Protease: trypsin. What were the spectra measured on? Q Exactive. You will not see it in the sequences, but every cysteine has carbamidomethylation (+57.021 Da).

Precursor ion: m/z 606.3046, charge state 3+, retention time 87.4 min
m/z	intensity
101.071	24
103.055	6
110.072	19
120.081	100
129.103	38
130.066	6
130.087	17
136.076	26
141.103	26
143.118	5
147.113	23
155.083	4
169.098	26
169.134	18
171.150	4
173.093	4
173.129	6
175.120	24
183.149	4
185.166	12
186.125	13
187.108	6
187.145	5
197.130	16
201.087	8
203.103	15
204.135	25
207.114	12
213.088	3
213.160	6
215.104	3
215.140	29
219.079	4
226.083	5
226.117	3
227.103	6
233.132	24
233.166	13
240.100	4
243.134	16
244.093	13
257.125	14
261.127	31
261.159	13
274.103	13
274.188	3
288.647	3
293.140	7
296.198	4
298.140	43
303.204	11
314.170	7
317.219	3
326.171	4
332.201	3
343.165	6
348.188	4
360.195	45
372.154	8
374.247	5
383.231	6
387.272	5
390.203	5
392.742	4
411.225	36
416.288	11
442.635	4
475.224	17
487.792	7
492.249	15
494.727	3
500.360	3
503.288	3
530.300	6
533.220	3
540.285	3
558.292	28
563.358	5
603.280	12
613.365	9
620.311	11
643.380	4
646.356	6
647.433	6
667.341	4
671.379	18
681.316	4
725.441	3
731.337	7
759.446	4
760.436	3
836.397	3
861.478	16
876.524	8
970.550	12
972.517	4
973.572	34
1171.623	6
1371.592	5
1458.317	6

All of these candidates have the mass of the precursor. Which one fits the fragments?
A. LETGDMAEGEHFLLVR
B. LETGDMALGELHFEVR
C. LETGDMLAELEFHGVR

Best fit: A
Compare the matched b and y ions: 8 for A, 3 for B and 3 for C.

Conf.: 0.99
What each peak is:
mz,ion
175.12,y1
274.19,y2
387.27,y3
500.36,y4
647.43,y5
392.74,y6^2
970.55,y8
243.13,b2
326.17,b3-H2O
215.14,a2
110.07,imm. H
120.08,imm. F
Likely co-fragmented peptide: M(+15.99)LVDQQIPAELFLVGK (3+), giving y1 147.11, y2 204.14, b2 261.13, y3 303.20, b3 360.20, y4 416.29, b4 475.22, y5 563.36, b5 603.28, b6 731.34, y8 876.52, y9 973.57